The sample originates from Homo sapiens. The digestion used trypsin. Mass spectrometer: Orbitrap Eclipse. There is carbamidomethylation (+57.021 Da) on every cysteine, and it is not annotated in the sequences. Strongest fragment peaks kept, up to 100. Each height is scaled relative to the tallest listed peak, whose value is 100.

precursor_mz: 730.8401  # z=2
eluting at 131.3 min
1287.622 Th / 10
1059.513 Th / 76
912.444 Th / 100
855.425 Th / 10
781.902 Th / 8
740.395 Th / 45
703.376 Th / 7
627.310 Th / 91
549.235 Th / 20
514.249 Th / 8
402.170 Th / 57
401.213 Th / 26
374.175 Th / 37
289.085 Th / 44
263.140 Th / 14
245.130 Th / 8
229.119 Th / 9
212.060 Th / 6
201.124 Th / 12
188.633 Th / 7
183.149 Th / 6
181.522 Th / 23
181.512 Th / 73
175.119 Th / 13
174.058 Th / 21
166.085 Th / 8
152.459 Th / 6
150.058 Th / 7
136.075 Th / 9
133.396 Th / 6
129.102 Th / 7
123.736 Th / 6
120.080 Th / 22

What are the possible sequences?
* [Acetyl]-MDLFGDLPEPER - high, 99%

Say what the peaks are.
[(175.119, "y1"), (401.213, "y3"), (627.310, "y5"), (740.395, "y6"), (855.425, "y7"), (912.444, "y8"), (1059.513, "y9"), (1287.622, "y11"), (174.058, "b1"), (289.085, "b2"), (402.170, "b3"), (549.235, "b4"), (374.175, "a3"), (201.124, "int DL-CO"), (229.119, "int DL"), (120.080, "immonium F")]

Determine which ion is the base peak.
m/z 912.444 = y8; the last 8 residues (GDLPEPER), charge 1+.